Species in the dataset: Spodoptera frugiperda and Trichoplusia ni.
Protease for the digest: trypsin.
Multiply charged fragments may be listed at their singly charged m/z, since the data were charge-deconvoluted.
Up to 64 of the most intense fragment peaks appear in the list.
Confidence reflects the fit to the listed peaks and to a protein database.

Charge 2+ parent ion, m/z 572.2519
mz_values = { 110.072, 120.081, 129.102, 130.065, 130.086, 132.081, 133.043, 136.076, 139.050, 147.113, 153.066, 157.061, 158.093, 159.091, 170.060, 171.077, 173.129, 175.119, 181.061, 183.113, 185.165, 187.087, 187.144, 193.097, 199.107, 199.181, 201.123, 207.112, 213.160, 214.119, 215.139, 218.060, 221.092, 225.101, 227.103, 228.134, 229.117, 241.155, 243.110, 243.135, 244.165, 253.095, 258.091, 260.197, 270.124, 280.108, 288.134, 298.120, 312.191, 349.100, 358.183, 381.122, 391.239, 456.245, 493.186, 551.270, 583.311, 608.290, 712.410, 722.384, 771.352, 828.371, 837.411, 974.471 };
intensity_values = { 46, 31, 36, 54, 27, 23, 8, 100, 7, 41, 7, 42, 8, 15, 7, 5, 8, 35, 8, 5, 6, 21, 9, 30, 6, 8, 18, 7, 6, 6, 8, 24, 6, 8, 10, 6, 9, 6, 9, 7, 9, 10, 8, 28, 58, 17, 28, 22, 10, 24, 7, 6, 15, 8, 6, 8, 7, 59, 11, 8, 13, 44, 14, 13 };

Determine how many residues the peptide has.
9 amino acid residues.

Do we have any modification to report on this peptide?
Yes: carbamidomethylation on C6.

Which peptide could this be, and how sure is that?
EWGYGC[+57.0215]MLK, probability 99%

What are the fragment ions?
  147.113 y1
  260.197 y2
  391.239 y3
  551.270 y4
  608.290 y5
  771.352 y6
  828.371 y7
  129.102 y1-H2O
  130.086 y1-NH3
  298.120 b2-H2O
  288.134 a2
  349.100 internal GC[+57.0215]M
  381.122 internal YGC[+57.0215]
  133.043 immonium C(cam)
  136.076 immonium Y
  159.091 immonium W

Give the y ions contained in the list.
y1, y2, y3, y4, y5, y6 and y7.

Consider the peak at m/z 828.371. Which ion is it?
m/z 828.371 is assigned as y7, that is, the last 7 residues (GYGCMLK), charge 1+.

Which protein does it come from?
SFRICE_009718 (SFRICE_009718, A0A2H1VLI5, Spodoptera frugiperda), residues 795 to 803 (shared; other genes: 1).

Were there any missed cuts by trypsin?
The peptide contains none.